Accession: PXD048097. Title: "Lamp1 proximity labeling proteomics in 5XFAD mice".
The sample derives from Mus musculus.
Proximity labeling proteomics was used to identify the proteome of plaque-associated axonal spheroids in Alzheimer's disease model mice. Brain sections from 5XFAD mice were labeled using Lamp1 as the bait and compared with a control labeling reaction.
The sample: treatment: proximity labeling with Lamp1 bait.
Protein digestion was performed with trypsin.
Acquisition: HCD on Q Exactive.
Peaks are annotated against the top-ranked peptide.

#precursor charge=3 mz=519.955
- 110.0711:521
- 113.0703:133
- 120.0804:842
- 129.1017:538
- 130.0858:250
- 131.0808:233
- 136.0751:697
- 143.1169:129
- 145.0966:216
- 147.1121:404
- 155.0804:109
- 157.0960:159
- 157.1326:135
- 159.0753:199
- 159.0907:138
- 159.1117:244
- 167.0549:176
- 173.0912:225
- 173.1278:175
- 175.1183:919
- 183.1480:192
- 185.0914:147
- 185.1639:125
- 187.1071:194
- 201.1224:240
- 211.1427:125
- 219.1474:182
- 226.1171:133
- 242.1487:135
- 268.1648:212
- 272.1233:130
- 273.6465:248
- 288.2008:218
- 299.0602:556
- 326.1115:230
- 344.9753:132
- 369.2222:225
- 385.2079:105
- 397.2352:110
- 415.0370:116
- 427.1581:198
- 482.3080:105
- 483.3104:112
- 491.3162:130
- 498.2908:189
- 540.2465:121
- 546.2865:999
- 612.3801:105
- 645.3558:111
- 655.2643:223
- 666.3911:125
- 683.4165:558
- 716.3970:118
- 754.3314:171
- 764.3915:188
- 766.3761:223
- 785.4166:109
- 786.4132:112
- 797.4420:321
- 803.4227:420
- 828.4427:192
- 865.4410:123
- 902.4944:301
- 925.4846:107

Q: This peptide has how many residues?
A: The peptide is 15 residues long.

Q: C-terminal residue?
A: Arginine (R).

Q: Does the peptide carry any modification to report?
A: The answer is no.

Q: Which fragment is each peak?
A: 110.07 = imm H, 131.08 = a2, 159.08 = b2, 175.12 = y1, 268.16 = internal-AVP, 272.12 = internal-PSS, 273.65 = y4²⁺, 385.21 = internal-PSSL, 498.29 = internal-PSSLL, 546.29 = y4, 645.36 = y5, 716.40 = y6, 785.42 = y7-H2O, 803.42 = y7, 902.49 = y8

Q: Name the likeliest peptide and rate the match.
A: GTPSSLLVSAVPHHR
Assignment confidence: 99%
Could also be: none

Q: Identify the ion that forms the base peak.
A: Ion y4 is the peak at m/z 546.2865: the last 4 residues (PHHR), charge 1+.

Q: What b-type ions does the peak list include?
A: b2.

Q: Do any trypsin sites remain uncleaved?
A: There are none.

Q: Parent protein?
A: Myotubularin-related protein 5 (Sbf1, Q6ZPE2), residues 1692 to 1706.